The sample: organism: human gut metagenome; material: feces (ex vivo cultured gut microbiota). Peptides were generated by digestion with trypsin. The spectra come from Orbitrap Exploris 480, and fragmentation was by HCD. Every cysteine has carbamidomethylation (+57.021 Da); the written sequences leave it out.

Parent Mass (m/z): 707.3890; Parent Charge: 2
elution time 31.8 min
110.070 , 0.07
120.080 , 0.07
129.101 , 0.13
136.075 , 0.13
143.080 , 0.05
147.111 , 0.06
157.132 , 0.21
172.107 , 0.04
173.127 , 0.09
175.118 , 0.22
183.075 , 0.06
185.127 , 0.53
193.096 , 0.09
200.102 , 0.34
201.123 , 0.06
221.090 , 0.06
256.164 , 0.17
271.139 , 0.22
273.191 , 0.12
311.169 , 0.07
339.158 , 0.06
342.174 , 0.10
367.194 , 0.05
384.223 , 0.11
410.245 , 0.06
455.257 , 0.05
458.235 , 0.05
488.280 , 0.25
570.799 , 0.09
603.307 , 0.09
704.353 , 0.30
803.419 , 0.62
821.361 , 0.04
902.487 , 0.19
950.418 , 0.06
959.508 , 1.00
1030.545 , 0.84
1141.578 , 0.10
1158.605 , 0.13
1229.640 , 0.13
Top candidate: LAAQAGVVTDALER, probability 0.99
Modified residues: none | Elemental formula: C60H104N18O21 | Monoisotopic mass: 1412.7623 Da | Intensity explained: 84% | Order not shown by the fragments: L1-A2, A11-E13
Fragment matches:
143.08: AA internal
157.13: a2
172.11: AQ-CO internal
173.13: VT-CO internal
175.12: y1
185.13: b2
200.10: AQ internal
201.12: VT internal
256.16: b3
271.14: AAQ internal
342.17: AAQA internal
367.19: b4-NH3
384.22: b4
455.26: b5
488.28: y4
570.80: y11-H2O²⁺
603.31: y5
704.35: y6
803.42: y7
902.49: y8
959.51: y9
1030.55: y10
1141.58: y11-NH3
1158.61: y11
1229.64: y12